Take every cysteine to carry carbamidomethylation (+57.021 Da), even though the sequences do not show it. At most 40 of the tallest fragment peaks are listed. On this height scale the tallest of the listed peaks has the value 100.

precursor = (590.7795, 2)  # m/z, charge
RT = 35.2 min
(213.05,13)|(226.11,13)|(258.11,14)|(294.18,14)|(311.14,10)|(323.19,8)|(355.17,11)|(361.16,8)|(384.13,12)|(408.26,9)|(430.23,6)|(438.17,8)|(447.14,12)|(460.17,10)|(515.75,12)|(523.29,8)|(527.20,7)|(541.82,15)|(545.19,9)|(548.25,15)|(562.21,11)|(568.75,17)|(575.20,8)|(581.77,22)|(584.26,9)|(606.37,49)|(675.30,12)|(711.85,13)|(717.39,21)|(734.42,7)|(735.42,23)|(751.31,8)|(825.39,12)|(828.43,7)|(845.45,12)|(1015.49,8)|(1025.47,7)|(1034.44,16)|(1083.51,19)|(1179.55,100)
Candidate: DSDEQGAAIFK (very likely, 90%)
Precursor mass error: +3.1 ppm
Explained intensity: 26%
Bonds covered: 3 of 10
Taxon: Flavobacterium johnsoniae
Observed mass: 1179.544 Da
Stretches of unproven order: D1-E4, G6-F10
Marked peaks: b4 = 447.14, SDEQ internal = 460.17, b5 = 575.20, precursor-H2O++ = 581.77, y6 = 606.37, y7-NH3 = 717.39, y7 = 734.42, y8-H2O = 845.45, b10 = 1034.44

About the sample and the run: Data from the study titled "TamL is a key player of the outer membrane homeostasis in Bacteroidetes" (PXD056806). Source organism: Flavobacterium johnsoniae. Sample details: medium: CYE medium. Cleavage enzyme: trypsin. Acquisition was done on timsTOF Pro.